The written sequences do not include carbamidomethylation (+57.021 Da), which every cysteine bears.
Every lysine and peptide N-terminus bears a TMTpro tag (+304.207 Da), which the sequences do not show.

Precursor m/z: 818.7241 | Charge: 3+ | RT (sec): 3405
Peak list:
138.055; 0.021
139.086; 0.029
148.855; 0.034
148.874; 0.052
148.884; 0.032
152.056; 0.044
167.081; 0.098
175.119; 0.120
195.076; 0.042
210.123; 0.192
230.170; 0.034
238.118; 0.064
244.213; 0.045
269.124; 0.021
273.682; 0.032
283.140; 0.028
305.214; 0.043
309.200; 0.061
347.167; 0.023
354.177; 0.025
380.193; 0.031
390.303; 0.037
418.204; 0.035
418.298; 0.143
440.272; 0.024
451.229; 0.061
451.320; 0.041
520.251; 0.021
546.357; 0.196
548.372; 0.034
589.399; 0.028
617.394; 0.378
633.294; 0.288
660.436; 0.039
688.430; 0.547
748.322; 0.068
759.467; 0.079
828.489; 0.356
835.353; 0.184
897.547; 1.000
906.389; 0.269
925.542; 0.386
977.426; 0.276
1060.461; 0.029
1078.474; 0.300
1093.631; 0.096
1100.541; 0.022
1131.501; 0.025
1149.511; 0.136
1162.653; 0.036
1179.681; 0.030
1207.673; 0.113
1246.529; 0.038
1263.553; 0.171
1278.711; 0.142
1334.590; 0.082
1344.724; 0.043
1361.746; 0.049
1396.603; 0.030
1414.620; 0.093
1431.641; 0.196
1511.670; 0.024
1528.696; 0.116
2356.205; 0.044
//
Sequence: IQAAAS[Phospho]PPANATAASDTNAGDR (0.99)
Modifications: phosphorylation on S6
Molecular formula: C91[13C]7H162N29[15N]2O40P
Error: -0.2 ppm
Share of listed intensity explained: 71%
Residues whose order the peaks leave open: T17-N18, G20-D21
Peak annotations:
b4 688.430
b7-H3PO4 925.542
b3 617.394
b6-H3PO4 828.489
y11 1078.474
y6 633.294
y10 977.426
y9 906.389
y15 1431.641
b2 546.357
y8 835.353
y13 1263.553
b1 418.298
b11-H3PO4 1278.711
y12 1149.511
y1 175.119
y16 1528.696
b10-H3PO4 1207.673
b9-H3PO4 1093.631
y15-NH3 1414.620
y14 1334.590
b5 759.467
y7 748.322
PPANA internal 451.229
intact tag 305.214
a4 660.436
y13-NH3 1246.529
a1 390.303
y4 418.204
PPAN internal 380.193
y11-H2O 1060.461
a3 589.399
PAN internal 283.140
PANA internal 354.177
y12-H2O 1131.501
y16-NH3 1511.670
y3 347.167

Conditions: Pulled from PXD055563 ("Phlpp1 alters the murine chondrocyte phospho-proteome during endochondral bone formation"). Source species: Mus musculus. Proteolysis: trypsin. The mass spectrometer was Orbitrap Fusion Lumos.